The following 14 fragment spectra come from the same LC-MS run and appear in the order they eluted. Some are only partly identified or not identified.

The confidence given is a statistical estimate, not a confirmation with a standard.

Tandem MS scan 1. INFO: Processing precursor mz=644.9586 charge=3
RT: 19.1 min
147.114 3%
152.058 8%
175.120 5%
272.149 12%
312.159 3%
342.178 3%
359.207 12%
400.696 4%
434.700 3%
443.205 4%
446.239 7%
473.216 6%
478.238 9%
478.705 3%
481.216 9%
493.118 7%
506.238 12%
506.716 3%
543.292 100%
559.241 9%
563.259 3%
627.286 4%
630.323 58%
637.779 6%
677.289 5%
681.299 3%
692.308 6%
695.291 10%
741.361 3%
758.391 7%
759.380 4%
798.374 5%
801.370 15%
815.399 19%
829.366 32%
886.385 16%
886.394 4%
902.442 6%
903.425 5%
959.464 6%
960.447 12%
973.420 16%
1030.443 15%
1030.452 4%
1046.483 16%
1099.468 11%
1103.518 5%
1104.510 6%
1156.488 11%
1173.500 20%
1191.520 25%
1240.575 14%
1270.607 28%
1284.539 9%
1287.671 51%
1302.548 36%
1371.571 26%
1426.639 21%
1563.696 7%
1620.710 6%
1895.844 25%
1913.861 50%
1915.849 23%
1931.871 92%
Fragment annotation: no assignments
Plausible peptides: not identified

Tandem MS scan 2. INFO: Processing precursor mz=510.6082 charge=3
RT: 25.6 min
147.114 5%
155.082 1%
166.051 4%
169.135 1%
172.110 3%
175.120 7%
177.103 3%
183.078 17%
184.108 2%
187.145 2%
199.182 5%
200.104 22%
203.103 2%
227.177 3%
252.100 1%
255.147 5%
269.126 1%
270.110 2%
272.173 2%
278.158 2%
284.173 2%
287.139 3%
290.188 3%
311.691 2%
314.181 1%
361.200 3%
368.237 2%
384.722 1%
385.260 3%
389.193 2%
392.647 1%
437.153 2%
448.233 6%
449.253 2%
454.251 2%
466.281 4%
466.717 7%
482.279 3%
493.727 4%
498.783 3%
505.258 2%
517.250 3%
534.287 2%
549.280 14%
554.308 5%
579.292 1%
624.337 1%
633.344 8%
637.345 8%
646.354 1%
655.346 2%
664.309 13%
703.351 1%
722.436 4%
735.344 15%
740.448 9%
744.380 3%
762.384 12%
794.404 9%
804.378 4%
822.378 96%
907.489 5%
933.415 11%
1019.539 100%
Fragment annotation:
* 147.11 = y1
* 278.16 = y2
* 633.34 = y5
* 762.38 = y6
* 554.31 = b4
* 655.35 = b5
* 384.72 = b6²⁺
* 449.25 = b7²⁺
* 498.78 = b8²⁺
* 389.19 = y3-NH3
* 517.25 = y4-NH3
* 744.38 = y6-H2O
* 637.35 = b5-H2O
Plausible peptides:
* (cam)-RKPDTIEVQQMK (25%)
* RK(cam)PDTIEVQQMK (10%)

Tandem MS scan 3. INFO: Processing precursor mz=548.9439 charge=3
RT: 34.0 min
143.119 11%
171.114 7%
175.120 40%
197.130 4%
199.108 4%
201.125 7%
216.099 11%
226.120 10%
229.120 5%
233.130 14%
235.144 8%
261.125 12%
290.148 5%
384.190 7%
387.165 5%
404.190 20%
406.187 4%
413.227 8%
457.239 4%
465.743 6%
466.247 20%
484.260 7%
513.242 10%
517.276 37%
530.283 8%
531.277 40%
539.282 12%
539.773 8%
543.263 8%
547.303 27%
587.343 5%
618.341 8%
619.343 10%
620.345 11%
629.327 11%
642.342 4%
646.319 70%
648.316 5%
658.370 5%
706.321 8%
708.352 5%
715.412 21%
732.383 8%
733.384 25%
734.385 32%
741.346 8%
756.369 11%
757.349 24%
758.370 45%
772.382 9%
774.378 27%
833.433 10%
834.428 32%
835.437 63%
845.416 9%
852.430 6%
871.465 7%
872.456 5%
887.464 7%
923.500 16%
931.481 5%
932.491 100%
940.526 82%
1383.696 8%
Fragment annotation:
* 175.12 = y1
* 290.15 = y2
* 404.19 = y3
* 517.28 = y4
* 646.32 = y5
* 774.38 = y6
* 887.46 = y7
* 216.10 = b2
* 629.33 = b5
* 758.37 = b6
* 871.47 = b7
* 387.17 = y3-NH3
* 756.37 = y6-H2O
* 757.35 = y6-NH3
* 642.34 = y10-NH3²⁺
* 741.35 = b6-NH3
Plausible peptides:
* TNEK(cam)VELQELNDR (50%)
* TNE(cam)KVELQELNDR (15%)
* (cam)-TNEKVELQELNDR (10%)

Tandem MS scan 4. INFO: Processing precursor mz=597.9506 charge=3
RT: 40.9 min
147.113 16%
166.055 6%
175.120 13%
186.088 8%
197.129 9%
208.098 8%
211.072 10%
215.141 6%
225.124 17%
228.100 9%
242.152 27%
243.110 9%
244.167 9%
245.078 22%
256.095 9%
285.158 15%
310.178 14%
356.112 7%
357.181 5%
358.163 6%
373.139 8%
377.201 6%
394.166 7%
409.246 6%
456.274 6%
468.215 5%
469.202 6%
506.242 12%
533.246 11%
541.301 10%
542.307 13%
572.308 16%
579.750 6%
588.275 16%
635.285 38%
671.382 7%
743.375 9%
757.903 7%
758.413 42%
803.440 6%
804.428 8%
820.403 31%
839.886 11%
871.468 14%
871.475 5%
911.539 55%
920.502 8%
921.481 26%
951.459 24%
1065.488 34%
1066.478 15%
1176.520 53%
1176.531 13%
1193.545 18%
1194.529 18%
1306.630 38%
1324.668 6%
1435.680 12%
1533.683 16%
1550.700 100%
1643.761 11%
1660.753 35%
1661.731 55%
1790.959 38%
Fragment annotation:
* 175.12 = y1
* 377.20 = y3
* 506.24 = y4
* 635.29 = y5
* 820.40 = y6
* 1065.49 = y8
* 533.25 = y8²⁺
* 1193.55 = y9
* 1306.63 = y10
* 1435.68 = y11
* 1550.70 = y12
* 839.89 = y13²⁺
* 242.15 = b2
* 357.18 = b3
* 1176.52 = y9-NH3
* 588.28 = y9-H2O²⁺
* 1533.68 = y12-NH3
* 1660.75 = y13-H2O
* 1661.73 = y13-NH3
* 225.12 = b2-NH3
* 468.22 = b4-H2O
* 469.20 = b4-NH3
* 243.11 = int. QN
* 245.08 = int. DE
* 358.16 = int. DEI
* 373.14 = int. QDE
Plausible peptides:
* LQDEIQNMK(cam)EEMAR (75%)

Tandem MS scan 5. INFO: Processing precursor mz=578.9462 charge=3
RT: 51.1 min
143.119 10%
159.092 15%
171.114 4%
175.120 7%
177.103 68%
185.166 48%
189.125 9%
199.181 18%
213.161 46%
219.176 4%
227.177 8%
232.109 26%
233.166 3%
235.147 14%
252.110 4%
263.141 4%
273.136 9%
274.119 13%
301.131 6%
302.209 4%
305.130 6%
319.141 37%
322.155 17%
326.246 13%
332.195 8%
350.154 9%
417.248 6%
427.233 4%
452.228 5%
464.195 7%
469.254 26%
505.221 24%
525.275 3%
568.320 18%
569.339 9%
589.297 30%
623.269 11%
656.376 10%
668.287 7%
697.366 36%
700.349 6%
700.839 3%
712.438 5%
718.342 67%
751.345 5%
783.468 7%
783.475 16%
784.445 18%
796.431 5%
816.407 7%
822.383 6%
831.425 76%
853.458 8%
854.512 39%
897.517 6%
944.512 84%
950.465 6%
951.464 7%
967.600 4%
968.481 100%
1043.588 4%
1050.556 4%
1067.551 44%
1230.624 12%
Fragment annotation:
* 332.20 = y3
* 469.25 = y4
* 568.32 = y5
* 697.37 = y6
* 796.43 = y7
* 853.46 = y8
* 427.23 = y8²⁺
* 968.48 = y9
* 1067.55 = y10
* 1230.62 = y11
* 319.14 = b2
* 505.22 = b3
* 668.29 = b4
* 452.23 = y4-NH3
* 950.47 = y9-H2O
* 951.46 = y9-NH3
* 525.28 = y10-H2O²⁺
* 700.35 = y12-NH3²⁺
* 301.13 = b2-H2O
* 177.10 = a1
* 464.20 = int. NWY
* 159.09 = imm. W
Plausible peptides:
* (cam)-FNWYVDGVEVHNAK (70%)

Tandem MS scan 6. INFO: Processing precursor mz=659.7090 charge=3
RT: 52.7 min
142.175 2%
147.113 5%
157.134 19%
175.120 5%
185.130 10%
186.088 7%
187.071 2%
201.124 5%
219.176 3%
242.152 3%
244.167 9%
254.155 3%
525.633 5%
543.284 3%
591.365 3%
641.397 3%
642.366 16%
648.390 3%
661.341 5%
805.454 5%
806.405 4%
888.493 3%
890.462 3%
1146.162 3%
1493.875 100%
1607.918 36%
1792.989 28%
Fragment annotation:
* 147.11 = y1
* 244.17 = y2
* 591.37 = y11²⁺
* 648.39 = y12²⁺
* 1493.88 = y14
* 1607.92 = y15
* 1792.99 = y17
* 185.13 = b2
* 242.15 = b3
* 888.49 = y17-NH3²⁺
* 157.13 = a2
* 186.09 = int. GQ
Plausible peptides:
* ALGQNPTNAEVLK(me)VLGNPK (25%)
* ALGQNPTNAE(me)VLKVLGNPK (5%)

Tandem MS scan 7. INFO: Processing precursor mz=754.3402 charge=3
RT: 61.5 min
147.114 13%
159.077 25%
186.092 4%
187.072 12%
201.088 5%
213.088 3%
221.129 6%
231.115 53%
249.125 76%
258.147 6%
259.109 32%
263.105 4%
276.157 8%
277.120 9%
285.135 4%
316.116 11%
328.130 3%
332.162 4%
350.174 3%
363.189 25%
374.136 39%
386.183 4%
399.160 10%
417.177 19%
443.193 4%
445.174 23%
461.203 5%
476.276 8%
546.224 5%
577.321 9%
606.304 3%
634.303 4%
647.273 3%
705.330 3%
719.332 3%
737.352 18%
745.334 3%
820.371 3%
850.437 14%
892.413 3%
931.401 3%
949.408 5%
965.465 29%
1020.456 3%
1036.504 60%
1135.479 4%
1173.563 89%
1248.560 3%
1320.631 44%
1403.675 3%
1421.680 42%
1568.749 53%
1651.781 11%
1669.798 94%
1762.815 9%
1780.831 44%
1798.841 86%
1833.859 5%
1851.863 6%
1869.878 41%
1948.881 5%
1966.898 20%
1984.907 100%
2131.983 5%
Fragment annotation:
* 147.11 = y1
* 276.16 = y2
* 363.19 = y3
* 476.28 = y4
* 577.32 = y5
* 737.35 = y6
* 850.44 = y7
* 965.47 = y8
* 1036.50 = y9
* 1173.56 = y10
* 1320.63 = y11
* 1421.68 = y12
* 1568.75 = y13
* 1669.80 = y14
* 1798.84 = y15
* 1869.88 = y16
* 1984.91 = y17
* 2131.98 = y18
* 277.12 = b2
* 258.15 = y2-H2O
* 1403.68 = y12-H2O
* 1651.78 = y14-H2O
* 1780.83 = y15-H2O
* 1851.86 = y16-H2O
* 1966.90 = y17-H2O
* 259.11 = b2-H2O
* 374.14 = b3-H2O
* 445.17 = b4-H2O
* 249.13 = a2
* 159.08 = int. N(deam)A-CO
* 187.07 = int. N(deam)A
* 201.09 = int. AE
* 263.11 = int. FN(deam)
* 285.14 = int. FH
* 316.12 = int. N(deam)AE
* 332.16 = int. TFT-H2O
* 350.17 = int. TFT
* 386.18 = int. TFH
Plausible peptides:
* EFN(deam)AETFTFHADIC(cam)TLSEK (99%)

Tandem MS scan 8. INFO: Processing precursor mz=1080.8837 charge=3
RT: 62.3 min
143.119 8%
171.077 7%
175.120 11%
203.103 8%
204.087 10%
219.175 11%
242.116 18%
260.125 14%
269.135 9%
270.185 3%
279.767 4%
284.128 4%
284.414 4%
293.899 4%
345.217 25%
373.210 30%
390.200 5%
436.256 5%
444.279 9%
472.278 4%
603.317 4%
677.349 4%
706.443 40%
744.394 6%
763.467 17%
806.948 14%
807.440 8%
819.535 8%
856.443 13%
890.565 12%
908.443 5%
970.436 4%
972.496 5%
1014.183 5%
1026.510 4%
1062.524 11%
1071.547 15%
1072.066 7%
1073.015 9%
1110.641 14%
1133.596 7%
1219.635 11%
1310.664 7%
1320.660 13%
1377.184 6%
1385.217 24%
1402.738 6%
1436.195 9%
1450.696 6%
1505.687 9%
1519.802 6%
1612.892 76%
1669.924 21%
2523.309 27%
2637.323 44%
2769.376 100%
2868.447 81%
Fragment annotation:
* 175.12 = y1
* 706.44 = y6
* 890.57 = y8
* 1110.64 = y10
* 1402.74 = y12
* 1612.89 = y14
* 806.95 = y14²⁺
* 2523.31 = y23
* 2769.38 = y25
* 2868.45 = y26
* 203.10 = b2
* 260.13 = b3
* 373.21 = b4
* 472.28 = b5
* 603.32 = b6
* 1310.66 = y24-H2O²⁺
* 242.12 = b3-H2O
* 345.22 = a4
* 270.19 = int. GIV
Plausible peptides:
* TTGIVMDSGDGVTH(cam)TVPIYEGYALPHAILR (35%)

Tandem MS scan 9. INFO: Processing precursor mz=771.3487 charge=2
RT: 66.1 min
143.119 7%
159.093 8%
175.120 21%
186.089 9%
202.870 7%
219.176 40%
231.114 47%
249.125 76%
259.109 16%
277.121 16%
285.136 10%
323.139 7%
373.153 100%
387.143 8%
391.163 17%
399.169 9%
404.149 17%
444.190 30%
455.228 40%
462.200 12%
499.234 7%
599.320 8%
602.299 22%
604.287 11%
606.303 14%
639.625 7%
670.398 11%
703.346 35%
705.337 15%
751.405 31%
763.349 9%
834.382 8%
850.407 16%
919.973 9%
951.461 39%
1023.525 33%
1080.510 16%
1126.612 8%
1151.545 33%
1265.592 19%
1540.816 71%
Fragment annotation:
* 455.23 = y4
* 602.30 = y5
* 703.35 = y6
* 850.41 = y7
* 951.46 = y8
* 1080.51 = y9
* 1151.55 = y10
* 1265.59 = y11
* 277.12 = b2
* 391.16 = b3
* 462.20 = b4
* 259.11 = b2-H2O
* 373.15 = b3-H2O
* 444.19 = b4-H2O
* 249.13 = a2
* 186.09 = int. NA
* 285.14 = int. FH
Plausible peptides:
* EFNAETFTFHADI (99%)

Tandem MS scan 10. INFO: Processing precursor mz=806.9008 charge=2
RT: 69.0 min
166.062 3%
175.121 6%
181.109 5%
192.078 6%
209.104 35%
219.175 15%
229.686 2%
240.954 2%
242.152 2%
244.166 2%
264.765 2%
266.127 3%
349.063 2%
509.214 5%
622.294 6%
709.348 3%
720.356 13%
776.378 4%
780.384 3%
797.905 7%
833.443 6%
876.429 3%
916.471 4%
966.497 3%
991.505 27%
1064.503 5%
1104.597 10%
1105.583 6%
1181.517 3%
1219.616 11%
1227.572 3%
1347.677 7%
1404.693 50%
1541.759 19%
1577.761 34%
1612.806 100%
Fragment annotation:
* 175.12 = y1
* 720.36 = y6
* 833.44 = y7
* 991.51 = y9
* 1104.60 = y10
* 1219.62 = y11
* 1347.68 = y12
* 1404.69 = y13
* 1541.76 = y14
* 209.10 = b2
* 266.13 = b3
* 509.21 = b5
* 622.29 = b6
* 916.47 = y8-H2O
* 876.43 = b9-NH3
* 181.11 = a2
* 797.91 = precursor-H2O²⁺
* 1612.81 = precursor
* 242.15 = int. LQ
Plausible peptides:
* AHGQDLGTLGSC(cam)LQR (90%)

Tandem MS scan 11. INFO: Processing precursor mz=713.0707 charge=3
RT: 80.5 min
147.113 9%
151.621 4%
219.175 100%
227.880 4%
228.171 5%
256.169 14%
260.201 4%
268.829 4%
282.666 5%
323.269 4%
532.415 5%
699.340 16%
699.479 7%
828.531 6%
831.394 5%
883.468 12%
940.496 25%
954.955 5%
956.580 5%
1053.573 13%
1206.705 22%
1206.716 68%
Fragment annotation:
* 147.11 = y1
* 260.20 = y2
* 699.48 = y7
* 828.53 = y8
* 956.58 = y9
* 699.34 = b5
* 883.47 = b7
* 940.50 = b8
* 1053.57 = b9
* 256.17 = int. LAA
Plausible peptides:
* (cam)-RLEDQLAGLQQELAALALK (65%)

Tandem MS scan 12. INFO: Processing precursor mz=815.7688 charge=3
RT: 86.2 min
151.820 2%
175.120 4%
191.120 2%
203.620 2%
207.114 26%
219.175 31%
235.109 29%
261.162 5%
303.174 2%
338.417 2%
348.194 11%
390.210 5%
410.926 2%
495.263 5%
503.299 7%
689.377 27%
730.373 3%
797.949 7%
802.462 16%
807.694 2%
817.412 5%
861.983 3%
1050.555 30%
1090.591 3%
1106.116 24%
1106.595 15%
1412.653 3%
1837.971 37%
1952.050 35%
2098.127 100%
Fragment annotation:
* 175.12 = y1
* 303.17 = y2
* 390.21 = y3
* 503.30 = y4
* 689.38 = y5
* 802.46 = y6
* 861.98 = y14²⁺
* 1837.97 = y15
* 2098.13 = y17
* 1106.12 = y18²⁺
* 235.11 = b2
* 348.19 = b3
* 495.26 = b4
* 730.37 = b12²⁺
* 207.11 = a2
* 261.16 = int. IF
Plausible peptides:
* AYIFIDEAH(cam)ITQALIWLSQR (65%)
* AYIFIDE(cam)AHITQALIWLSQR (10%)

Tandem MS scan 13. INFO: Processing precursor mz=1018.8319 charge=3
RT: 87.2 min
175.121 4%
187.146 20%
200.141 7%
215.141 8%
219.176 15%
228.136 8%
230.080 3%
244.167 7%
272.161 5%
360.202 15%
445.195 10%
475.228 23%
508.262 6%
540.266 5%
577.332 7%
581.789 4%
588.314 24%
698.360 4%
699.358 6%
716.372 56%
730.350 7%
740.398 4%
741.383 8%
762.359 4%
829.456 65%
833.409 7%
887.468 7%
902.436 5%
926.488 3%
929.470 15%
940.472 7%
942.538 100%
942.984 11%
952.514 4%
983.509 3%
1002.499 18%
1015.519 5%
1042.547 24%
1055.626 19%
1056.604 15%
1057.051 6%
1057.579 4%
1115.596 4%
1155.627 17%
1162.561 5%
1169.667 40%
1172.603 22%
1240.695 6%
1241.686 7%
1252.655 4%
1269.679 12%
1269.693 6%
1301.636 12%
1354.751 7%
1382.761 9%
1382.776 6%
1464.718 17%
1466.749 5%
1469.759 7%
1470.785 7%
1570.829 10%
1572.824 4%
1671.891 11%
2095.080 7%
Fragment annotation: no assignments
Plausible peptides: no peptide assigned

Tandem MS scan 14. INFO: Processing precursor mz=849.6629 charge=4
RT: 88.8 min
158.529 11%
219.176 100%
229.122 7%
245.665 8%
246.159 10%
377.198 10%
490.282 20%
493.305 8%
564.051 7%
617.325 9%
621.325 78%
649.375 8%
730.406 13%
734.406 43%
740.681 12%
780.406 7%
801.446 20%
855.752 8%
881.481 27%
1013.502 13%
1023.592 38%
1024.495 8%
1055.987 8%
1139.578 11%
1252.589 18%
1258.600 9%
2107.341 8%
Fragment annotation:
* 246.16 = y2
* 377.20 = y3
* 490.28 = y4
* 621.33 = y5
* 734.41 = y6
* 881.48 = y7
* 1139.58 = y9
* 649.38 = b5
* 780.41 = b6
* 1024.50 = b8
* 1252.59 = b10
* 1013.50 = y17-NH3²⁺
* 229.12 = int. DL
Plausible peptides:
* (cam)-VIEHIMEDLDTNADKQLSFEEFIMLMAR (25%)
* VIEH(cam)IMEDLDTNADKQLSFEEFIMLMAR (10%)

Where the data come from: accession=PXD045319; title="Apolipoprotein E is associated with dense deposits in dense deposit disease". organism=Homo sapiens. The study compares the glomerular proteome of two forms of C3 glomerulopathy, dense deposit disease and C3 glomerulonephritis, to explain why deposits appear dense only in dense deposit disease. Glomeruli were laser-microdissected from kidney biopsies of patient cases and controls and analysed by label-free LC-MS/MS. Recorded for this sample: material: laser-microdissected glomeruli (FFPE kidney biopsy); clinical group: C3 glomerulonephritis. Proteins were cut into peptides with trypsin.